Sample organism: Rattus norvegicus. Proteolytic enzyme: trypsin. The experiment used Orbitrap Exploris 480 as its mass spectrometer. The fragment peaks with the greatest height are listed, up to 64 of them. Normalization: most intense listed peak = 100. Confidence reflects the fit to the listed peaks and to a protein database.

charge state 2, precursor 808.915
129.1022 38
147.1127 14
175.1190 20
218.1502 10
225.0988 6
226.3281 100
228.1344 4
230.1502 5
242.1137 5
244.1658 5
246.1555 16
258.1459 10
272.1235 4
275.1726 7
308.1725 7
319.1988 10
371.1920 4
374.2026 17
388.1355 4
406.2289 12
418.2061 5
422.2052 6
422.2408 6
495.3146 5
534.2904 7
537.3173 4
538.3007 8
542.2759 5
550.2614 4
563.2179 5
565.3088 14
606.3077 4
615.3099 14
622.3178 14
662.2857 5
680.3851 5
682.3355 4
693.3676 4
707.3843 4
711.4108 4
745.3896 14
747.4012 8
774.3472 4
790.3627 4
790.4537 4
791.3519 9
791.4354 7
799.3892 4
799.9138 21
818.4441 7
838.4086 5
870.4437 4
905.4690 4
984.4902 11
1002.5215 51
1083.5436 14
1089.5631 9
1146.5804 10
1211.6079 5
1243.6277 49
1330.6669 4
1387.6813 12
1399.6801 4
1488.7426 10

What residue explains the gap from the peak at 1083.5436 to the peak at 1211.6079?
The gap equals 128.0643 and corresponds to glutamine (Q), which has a residue mass of 128.0586.

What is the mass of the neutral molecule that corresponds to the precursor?
That works out to 1615.815 Da: (m/z − 1.00728) × 2.

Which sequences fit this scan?
1) KTGSPGSPSAGGVQSTAK - 99%

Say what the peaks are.
129.10: y1-H2O
147.11: y1
218.15: y2
228.13: internal-VQ
230.15: b2
242.11: internal-GSP
272.12: internal-SPS
319.20: y3
374.20: b4
406.23: y4
534.29: y5
542.28: b13++
606.31: b14++
615.31: b7
622.32: y14++
747.40: y8
799.39: b9
799.91: precursor-H2O++
818.44: y9
870.44: b10
905.47: y10
984.49: b12
1002.52: y11
1083.54: b13
1089.56: y12
1146.58: y13
1211.61: b14
1243.63: y14
1330.67: y15
1387.68: y16
1399.68: b16
1488.74: y17

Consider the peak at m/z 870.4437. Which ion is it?
m/z 870.4437 is identified as b10, representing the first 10 residues (KTGSPGSPSA), charge 1+.

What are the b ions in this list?
b2, b4, b7, b9, b10, b12, b13, b14 and b16.